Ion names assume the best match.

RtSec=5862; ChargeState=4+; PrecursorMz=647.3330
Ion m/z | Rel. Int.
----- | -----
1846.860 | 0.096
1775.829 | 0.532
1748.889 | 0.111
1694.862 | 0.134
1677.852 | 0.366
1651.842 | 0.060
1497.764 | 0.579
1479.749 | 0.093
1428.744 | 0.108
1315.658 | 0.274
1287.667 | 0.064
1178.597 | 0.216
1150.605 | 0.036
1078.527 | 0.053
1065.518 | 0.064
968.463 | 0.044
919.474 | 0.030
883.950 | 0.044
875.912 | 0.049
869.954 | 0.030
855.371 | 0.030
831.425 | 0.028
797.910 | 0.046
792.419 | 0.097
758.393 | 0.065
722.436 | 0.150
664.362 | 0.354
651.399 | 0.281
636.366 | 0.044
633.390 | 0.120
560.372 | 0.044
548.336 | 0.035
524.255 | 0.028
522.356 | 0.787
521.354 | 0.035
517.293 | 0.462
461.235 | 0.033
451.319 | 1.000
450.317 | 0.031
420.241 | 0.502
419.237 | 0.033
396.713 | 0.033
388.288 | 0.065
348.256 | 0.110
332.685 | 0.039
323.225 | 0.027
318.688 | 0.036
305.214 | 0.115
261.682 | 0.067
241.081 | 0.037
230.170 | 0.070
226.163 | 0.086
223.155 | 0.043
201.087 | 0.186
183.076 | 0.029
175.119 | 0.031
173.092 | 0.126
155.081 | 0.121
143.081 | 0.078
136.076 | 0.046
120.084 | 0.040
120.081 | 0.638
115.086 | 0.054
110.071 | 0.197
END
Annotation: 110.071 [Imm-H]; 115.086 [int. AA-CO]; 120.081 [Imm-F]; 143.081 [int. AA]; 155.081 [int. TA-H2O]; 173.092 [int. TA]; 183.076 [int. AE-H2O]; 201.087 [int. AE]; 226.163 [y1++]; 261.682 [y2++]; 305.214 [cleaved tag]; 420.241 [b1]; 451.319 [y1]; 517.293 [b2]; 522.356 [y2]; 633.390 [y3-H2O]; 636.366 [a3]; 651.399 [y3]; 664.362 [b3]; 722.436 [y4]; 792.419 [b4]; 797.910 [b12-H3PO4++]; 883.950 [b14-H3PO4++]; 919.474 [b15-H3PO4++]; 968.463 [b15++]; 1065.518 [b7]; 1150.605 [a8]; 1178.597 [b8]; 1287.667 [a9]; 1315.658 [b9]; 1428.744 [b10]; 1497.764 [b11-H3PO4]; 1775.829 [b13-H2O]; 1846.860 [b14-H2O]
Possible identities:
* (tmtpro)-DPFQESGLHLS(ph)PTAAEAK(tmtpro), 0.80
* (tmtpro)-DPFQESGLHLSPT(ph)AAEAK(tmtpro), 0.20
Protein match: Na(+)/H(+) exchange regulatory cofactor NHE-RF2 (Nherf2, Q920G2); Position in protein: 293-310; Observed mass: 2585.303 Da

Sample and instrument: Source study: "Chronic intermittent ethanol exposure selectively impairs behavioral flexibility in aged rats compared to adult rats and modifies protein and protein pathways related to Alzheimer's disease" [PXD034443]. Sample organism: Rattus norvegicus. The enzyme used for digestion was trypsin. The measurements were made on Q Exactive HF.